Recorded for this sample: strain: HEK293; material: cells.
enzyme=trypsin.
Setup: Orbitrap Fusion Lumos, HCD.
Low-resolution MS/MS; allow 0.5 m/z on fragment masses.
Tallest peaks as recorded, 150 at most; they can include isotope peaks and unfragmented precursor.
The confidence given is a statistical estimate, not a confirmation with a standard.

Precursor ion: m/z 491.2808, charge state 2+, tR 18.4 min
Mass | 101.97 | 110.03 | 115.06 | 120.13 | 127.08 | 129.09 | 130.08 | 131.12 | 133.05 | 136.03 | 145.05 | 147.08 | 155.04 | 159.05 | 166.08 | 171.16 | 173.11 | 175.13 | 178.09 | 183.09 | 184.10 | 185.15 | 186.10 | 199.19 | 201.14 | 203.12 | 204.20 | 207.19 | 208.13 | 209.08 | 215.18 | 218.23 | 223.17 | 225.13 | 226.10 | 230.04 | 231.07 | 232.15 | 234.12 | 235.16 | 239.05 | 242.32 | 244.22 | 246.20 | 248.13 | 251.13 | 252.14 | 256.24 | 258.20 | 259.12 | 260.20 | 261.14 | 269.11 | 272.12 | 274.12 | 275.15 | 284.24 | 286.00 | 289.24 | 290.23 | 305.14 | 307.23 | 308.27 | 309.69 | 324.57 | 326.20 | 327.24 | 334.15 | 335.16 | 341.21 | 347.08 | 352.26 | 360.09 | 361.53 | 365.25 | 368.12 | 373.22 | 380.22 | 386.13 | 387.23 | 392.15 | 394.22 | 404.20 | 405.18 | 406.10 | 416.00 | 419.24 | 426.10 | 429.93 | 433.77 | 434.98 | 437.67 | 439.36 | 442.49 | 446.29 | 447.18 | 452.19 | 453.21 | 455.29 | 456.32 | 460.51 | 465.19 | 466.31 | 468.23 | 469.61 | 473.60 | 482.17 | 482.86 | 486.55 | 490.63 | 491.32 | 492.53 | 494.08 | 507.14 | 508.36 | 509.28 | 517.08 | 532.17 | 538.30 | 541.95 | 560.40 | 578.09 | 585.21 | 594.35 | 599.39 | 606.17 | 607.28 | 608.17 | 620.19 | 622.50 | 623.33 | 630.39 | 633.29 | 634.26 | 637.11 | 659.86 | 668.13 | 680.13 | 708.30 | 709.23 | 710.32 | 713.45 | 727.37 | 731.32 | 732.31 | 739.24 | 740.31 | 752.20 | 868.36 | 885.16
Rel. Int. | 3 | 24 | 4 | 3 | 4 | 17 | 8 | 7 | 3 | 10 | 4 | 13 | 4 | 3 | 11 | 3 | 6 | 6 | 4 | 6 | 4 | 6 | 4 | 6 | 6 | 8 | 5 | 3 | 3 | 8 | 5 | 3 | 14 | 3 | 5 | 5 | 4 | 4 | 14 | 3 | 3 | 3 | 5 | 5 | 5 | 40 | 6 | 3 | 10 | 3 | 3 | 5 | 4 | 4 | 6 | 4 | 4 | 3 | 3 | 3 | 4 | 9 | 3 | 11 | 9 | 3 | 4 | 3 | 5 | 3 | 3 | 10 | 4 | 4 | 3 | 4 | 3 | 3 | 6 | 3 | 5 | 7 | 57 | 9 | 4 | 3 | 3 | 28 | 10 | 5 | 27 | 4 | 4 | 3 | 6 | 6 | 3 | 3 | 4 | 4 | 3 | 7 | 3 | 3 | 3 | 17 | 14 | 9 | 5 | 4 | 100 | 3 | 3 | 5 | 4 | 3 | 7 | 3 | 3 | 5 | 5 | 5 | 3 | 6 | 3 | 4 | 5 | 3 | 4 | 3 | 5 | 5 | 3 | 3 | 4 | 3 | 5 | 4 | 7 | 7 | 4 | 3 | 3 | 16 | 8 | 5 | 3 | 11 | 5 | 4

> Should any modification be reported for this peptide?
Yes, namely carbamidomethylation on C7.

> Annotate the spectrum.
{"147.08": "y1 +K", "307.23": "y2 +C[Carbamidomethyl]", "404.20": "y3 +P", "630.39": "y5 +LI", "731.32": "y6 +T", "868.36": "y7 +H", "434.98": "y7 2+", "251.13": "b2 +LH", "352.26": "b3 +T", "465.19": "b4 +L", "129.09": "y1-H2O", "386.13": "y3-H2O", "334.15": "b3-H2O", "560.40": "b5-H2O", "223.17": "a2", "482.17": "parent-H2O 2+", "110.03": "imm(H)", "405.18": "y3 M+1", "732.31": "y6 M+1"}

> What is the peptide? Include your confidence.
LHTLIPC[Carbamidomethyl]K (0.99)

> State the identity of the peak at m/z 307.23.
Identity of m/z 307.23: y2 - the last 2 residues (CK), charge 1+.

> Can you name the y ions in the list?
y1, y2, y3, y5, y6 and y7.

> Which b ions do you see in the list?
b2, b3 and b4.